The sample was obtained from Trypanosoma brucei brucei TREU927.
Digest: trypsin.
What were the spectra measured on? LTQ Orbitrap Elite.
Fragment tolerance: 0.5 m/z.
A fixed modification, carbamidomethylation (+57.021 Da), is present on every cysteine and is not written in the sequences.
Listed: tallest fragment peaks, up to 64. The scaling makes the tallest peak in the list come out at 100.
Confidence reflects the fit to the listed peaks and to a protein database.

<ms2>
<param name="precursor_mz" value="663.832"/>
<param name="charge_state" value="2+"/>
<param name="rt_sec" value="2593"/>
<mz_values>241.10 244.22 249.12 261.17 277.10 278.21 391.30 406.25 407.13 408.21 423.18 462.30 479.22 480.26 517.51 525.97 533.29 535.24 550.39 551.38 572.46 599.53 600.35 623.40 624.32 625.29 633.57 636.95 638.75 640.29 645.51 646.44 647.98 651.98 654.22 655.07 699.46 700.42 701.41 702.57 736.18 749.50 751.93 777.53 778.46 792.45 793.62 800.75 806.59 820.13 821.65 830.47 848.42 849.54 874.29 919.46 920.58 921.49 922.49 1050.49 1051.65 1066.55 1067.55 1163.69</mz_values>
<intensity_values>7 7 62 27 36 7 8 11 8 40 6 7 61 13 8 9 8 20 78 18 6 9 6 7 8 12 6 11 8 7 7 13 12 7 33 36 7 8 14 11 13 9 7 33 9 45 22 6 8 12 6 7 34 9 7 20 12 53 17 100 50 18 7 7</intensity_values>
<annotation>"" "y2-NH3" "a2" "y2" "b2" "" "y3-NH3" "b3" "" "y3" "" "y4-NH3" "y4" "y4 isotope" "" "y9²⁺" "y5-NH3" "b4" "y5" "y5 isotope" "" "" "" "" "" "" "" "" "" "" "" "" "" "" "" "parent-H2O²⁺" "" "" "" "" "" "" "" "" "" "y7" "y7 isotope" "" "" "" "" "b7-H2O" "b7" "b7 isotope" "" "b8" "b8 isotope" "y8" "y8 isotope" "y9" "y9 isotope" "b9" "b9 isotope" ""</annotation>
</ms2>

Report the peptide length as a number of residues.
Residue count: 11.

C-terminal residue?
Lysine (K)

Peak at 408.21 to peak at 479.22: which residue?
Delta = 71.01; match: alanine (A) (residue mass 71.04).

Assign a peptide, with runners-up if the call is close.
YLEEEIAAFNK
Certainty: confident

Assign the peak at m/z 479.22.
The annotation at m/z 479.22 is y4, which stands for the last 4 residues (AFNK), charge 1+.

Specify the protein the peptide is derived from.
Uncharacterized protein (Tb08.5H5.480, Q57UJ2), residues 1122 to 1132.

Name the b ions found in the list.
b2, b3, b4, b7, b8 and b9.